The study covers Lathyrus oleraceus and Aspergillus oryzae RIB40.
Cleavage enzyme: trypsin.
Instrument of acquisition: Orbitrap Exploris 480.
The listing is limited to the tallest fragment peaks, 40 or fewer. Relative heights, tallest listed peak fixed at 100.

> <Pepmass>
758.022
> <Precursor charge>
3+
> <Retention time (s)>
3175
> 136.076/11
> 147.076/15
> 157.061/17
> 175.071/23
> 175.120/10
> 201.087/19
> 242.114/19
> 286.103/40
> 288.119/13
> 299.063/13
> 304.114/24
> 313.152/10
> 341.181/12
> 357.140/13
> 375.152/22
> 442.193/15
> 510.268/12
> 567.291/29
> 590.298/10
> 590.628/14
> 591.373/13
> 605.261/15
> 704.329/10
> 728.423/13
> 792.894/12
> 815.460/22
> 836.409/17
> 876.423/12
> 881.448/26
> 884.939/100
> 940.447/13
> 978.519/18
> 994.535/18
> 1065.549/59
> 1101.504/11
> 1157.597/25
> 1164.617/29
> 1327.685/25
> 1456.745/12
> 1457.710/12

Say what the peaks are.
y(1) +R (175.120); y(6) (728.423); y(7) +S (815.460); y(8) +Y (978.519); y(9) +S (1065.549); y(10) +V (1164.617); y(11) +Y (1327.685); y(13)^2 +QE (792.894); y(14)^2 +S (836.409); y(15)^2 +P (884.939); b(2) +SS (175.071); b(3) +E (304.114); b(4) +A (375.152); y(15)-NH3^2 (876.423); y(16)-H2O^2 (940.447); b(2)-H2O (157.061); b(3)-H2O (286.103); b(4)-H2O (357.140); a(2) (147.076); internal EA (201.087); internal SEA (288.119); internal PSQ (313.152); internal EPSQ (442.193); internal PSQEY (605.261); internal PSQEYV (704.329); imm Y (136.076)

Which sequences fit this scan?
{"SSEAEPSQEYVSYSHGVFLR": 0.99}

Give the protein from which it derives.
Alpha-glucosidase (agdA, Q12558, Aspergillus oryzae), residues 263 to 282.

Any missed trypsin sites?
Zero.

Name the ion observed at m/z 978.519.
That's y(8) at m/z 978.519, in other words the last 8 residues (YSHGVFLR), charge 1+.